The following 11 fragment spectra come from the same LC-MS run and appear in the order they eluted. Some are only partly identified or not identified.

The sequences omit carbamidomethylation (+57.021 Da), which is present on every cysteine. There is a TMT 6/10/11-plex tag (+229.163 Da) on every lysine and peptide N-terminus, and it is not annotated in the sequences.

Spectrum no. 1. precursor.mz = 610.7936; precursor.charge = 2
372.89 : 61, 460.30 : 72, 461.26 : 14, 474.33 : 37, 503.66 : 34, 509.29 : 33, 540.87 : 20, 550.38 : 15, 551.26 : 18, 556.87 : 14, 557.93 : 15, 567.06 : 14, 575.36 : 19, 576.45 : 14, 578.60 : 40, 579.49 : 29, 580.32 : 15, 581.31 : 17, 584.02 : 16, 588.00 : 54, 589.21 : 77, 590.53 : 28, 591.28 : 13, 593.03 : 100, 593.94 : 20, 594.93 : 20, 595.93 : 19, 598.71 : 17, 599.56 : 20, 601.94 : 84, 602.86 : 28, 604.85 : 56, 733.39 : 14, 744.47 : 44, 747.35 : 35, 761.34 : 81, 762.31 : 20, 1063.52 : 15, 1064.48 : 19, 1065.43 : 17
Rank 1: T[Formyl]DTGEPMGR
Confidence: 85%
Runners-up: anything else, probability 15%
Ions assigned: parent-18^2 601.94, b5 761.34, y5 589.21, y4 460.30, b2 474.33, y7 747.35, b5 iso1 762.31, b3 575.36, a5 733.39, y4 iso1 461.26

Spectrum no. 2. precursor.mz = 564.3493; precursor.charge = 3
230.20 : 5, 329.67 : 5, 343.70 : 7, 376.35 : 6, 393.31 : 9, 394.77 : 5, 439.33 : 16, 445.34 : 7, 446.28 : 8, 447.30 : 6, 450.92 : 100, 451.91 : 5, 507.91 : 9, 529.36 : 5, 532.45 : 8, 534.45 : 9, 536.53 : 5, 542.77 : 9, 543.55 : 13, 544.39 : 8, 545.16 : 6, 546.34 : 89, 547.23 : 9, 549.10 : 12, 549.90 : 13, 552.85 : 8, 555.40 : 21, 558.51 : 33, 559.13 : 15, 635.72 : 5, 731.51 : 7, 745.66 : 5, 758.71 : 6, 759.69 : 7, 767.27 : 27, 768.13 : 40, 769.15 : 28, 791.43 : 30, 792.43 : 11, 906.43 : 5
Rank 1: KVVDNTT[Formyl]AK
Confidence: 80%
Runners-up: KVVDNT[Formyl]TAK, probability 10%
Ions assigned, taking the likeliest candidate: b4^2 450.92, y5 791.43, y5 iso1 792.43, b5^2 507.91, b3^2 393.31, y8^2 552.85, b2^2 343.70, y1 376.35, y6 906.43

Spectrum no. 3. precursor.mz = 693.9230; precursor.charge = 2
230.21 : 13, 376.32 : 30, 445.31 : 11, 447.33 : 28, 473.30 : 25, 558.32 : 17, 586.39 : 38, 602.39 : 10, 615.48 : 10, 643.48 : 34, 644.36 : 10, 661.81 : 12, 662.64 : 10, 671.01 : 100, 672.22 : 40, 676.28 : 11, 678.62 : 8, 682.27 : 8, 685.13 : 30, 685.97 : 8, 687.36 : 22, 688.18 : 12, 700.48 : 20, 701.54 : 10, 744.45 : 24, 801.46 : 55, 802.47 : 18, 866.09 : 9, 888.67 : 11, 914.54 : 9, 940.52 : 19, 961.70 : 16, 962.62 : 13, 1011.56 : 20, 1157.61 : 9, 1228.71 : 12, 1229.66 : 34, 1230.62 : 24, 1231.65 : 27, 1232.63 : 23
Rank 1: GS[Formyl]AITGPVAK
Confidence: 85%
Runners-up: anything else, probability 15%
Ions assigned: y6 801.46, b4 586.39, y4 643.48, y1 376.32, parent-18^2 685.13, y2 447.33, b3 473.30, b6 744.45, b5 687.36, y5 700.48, b9 1011.56, b8 940.52, y6 iso1 802.47, a4 558.32, b5 iso1 688.18, a3 445.31, y5 iso1 701.54, y4 iso1 644.36, y7 914.54

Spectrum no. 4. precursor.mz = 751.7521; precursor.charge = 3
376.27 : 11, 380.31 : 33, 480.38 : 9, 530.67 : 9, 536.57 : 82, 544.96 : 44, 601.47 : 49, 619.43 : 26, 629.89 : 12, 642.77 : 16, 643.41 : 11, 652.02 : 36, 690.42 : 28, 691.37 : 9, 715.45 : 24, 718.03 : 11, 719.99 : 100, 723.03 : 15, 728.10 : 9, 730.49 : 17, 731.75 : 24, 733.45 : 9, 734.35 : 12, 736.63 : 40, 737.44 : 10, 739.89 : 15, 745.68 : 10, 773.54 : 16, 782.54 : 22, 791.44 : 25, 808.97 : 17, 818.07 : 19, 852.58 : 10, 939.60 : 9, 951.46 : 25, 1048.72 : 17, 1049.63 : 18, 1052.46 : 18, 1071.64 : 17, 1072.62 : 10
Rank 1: KGDTVELTCTAS[Formyl]QK
Confidence: 90%
Runners-up: none
Ions assigned: b7^2 601.47, b6^2 544.96, b8^2 652.02, b3^2 380.31, y4 690.42, y3 619.43, y6 951.46, y5 791.44, b9^2 731.75, b10^2 782.54, b11^2 818.07, y7 1052.46, b6-17 1071.64, b11-18^2 808.97, b9-18^2 723.03, y1 376.27, b6-17 iso1 1072.62, b13^2 939.60, y4 iso1 691.37, b5^2 480.38

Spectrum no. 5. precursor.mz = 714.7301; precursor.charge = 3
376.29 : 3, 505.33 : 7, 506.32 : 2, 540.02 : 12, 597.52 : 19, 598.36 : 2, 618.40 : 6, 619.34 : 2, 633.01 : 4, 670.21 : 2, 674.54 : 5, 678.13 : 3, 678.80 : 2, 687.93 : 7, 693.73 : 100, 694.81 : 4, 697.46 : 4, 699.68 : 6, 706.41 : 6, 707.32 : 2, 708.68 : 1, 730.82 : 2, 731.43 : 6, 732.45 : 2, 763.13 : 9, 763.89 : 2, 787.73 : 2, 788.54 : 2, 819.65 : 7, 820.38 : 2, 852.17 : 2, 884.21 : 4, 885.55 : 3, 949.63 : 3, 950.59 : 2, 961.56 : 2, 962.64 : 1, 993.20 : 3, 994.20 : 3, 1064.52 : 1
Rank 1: KS[Formyl]FNDDAM[Oxidation]LIEK
Confidence: 80%
Runners-up: anything else, probability 20%
Ions assigned: b6^2 597.52, b5^2 540.02, b9^2 763.13, y2 505.33, b10^2 819.65, b8^2 706.41, y3 618.40, y4 731.43, a2 674.54, b7^2 633.01, b11^2 884.21, b8-18^2 697.46, y1 376.29, y6 949.63, y4 iso1 732.45, y2 iso1 506.32, y3 iso1 619.34, y6 iso1 950.59

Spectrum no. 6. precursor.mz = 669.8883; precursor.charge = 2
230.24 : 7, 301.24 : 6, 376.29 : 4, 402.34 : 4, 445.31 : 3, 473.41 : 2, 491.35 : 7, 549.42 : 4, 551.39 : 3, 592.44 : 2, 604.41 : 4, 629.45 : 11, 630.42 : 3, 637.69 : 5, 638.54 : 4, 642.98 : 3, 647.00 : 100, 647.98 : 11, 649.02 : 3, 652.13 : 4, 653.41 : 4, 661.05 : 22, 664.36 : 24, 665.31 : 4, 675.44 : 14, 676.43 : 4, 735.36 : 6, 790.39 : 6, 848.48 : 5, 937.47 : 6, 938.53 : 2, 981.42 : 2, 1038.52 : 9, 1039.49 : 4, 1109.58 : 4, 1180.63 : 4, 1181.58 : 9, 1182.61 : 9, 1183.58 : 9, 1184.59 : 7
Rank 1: ATFDAIS[Formyl]K
Confidence: 90%
Runners-up: none
Ions assigned: b4 664.36, parent-18^2 661.05, y4 675.44, y7 1038.52, y2 491.35, b1 301.24, b5 735.36, y6 937.47, y5 790.39, b6 848.48, y3 604.41, b4 iso1 665.31, b2 402.34, y4 iso1 676.43, y7 iso1 1039.49, y1 376.29, b3 549.42, y6 iso1 938.53

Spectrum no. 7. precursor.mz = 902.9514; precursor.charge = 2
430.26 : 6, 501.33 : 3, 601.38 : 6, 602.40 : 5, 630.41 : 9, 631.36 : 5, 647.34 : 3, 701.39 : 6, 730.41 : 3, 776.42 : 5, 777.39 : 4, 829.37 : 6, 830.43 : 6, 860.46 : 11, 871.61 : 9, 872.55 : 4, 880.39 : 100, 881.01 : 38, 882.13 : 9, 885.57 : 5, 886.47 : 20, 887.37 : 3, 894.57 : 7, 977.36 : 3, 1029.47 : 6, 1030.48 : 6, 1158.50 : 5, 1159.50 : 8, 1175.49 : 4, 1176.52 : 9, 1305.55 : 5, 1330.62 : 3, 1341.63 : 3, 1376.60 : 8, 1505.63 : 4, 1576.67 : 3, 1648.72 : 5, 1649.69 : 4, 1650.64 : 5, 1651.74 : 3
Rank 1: AEAEAQAEELS[Formyl]FPR
Confidence: 45%
Runners-up: anything else, probability 55%
Ions assigned: b4 630.41, b6 829.37, b8 1029.47, b5 701.39, b2 430.26, y6 776.42, b4 iso1 631.36, y10 1175.49, y5 647.34, b3 501.33

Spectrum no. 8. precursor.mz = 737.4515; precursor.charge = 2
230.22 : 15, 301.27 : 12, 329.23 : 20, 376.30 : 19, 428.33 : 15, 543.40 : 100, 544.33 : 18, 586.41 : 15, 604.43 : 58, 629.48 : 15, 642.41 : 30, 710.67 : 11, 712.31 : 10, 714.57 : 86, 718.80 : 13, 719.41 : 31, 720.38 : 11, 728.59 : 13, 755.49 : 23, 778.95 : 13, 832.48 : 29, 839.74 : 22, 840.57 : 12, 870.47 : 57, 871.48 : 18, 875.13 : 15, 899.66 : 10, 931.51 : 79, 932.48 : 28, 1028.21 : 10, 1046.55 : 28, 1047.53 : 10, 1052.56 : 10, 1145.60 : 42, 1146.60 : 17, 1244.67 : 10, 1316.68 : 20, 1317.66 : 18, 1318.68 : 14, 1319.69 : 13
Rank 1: VVDVLDS[Formyl]IK
Confidence: 90%
Runners-up: none
Ions assigned: b3 543.40, y6 931.51, y3 604.43, b6 870.47, y8 1145.60, y4 719.41, b4 642.41, y5 832.48, y7 1046.55, y6 iso1 932.48, b5 755.49, b1 329.23, y1 376.30, b3 iso1 544.33, b6 iso1 871.48, y8 iso1 1146.60, y3-18 586.41, b2 428.33, parent-18^2 728.59, a1 301.27, y4 iso1 720.38, y7 iso1 1047.53

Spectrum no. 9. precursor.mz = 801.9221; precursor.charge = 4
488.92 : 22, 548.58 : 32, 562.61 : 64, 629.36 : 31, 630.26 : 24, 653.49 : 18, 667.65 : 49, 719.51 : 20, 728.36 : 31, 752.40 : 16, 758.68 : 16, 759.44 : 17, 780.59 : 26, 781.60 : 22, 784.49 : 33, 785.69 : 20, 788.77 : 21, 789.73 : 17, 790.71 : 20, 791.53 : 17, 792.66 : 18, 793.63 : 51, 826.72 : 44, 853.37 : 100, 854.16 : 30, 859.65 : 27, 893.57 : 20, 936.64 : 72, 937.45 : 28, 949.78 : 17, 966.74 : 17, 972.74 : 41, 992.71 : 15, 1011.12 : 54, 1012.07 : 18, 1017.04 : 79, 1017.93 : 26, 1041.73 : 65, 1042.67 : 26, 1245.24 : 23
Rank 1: EKPYFPIPEEYTFIQNVPLEDR, carrying a sodium ion in place of a proton (+21.982 Da) at an undetermined site
Confidence: 40%
Runners-up: anything else, probability 60%
Ions assigned: y15^2 936.64, y17^2 1041.73, b5^2 562.61, b7^2 667.65, y6 728.36, y5 629.36, b9^2 780.59, y20^2 1245.24, b4^2 488.92, y21^3 949.78

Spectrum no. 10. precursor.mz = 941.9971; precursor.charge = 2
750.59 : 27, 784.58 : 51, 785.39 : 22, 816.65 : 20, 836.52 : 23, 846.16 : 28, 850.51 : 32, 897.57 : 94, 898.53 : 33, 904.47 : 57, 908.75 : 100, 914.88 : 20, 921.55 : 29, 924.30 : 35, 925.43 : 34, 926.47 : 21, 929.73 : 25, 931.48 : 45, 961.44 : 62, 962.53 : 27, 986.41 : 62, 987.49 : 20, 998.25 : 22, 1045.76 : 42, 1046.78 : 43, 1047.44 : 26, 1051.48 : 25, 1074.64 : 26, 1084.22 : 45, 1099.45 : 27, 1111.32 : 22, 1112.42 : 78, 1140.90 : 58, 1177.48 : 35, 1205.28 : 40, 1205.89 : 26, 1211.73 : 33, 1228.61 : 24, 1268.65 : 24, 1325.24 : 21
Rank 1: AQILELPYAGDVSMF
Confidence: 45%
Runners-up: anything else, probability 55%
Ions assigned: b6 897.57, y9 986.41, b5 784.58, b6 iso1 898.53, y10 1099.45, y11 or b9 1228.61, b10-17 1268.65, b5 iso1 785.39, y9 iso1 987.49

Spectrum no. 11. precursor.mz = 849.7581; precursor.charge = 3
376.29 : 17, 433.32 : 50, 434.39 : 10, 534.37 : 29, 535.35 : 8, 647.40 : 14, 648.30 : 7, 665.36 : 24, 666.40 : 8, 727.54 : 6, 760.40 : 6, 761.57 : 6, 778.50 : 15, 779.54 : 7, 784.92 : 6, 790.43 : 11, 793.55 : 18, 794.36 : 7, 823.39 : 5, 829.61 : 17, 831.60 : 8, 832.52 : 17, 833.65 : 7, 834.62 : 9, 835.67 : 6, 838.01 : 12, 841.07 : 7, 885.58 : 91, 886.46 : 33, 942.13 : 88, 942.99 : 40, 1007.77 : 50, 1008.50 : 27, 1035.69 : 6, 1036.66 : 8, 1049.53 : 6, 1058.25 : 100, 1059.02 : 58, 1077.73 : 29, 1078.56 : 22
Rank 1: ADCTITMADS[Formyl]DFLALMTGK
Confidence: 20%
Runners-up: ADCTIT[Formyl]MADSDFLALMTGK, probability 10%; anything else, probability 70%
Ions assigned, taking the likeliest candidate: b17^2 1058.25, b14^2 885.58, b15^2 942.13, y2 433.32, b16^2 1007.77, b18-18^2 1077.73, y3 534.37, y4 665.36, b12^2 793.55, y1 376.29, y6-17 832.52, y5 778.50, y4-18 647.40, b5 790.43, y2 iso1 434.39, y3 iso1 535.35, y6-18 831.60, y4 iso1 666.40, y5 iso1 779.54, y6-17 iso1 833.65, b13-18^2 841.07, y4-18 iso1 648.30, y5-18 760.40

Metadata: The sample was obtained from Homo sapiens. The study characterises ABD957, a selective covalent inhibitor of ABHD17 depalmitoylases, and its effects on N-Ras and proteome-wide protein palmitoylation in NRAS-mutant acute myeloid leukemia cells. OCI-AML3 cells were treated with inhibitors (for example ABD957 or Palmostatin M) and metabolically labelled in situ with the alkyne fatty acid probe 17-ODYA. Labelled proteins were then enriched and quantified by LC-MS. Sample details: strain: OCI-AML3; material: cells. Digested with trypsin. Fragmentation technique: CID. Fragment m/z values are accurate only to about 0.5.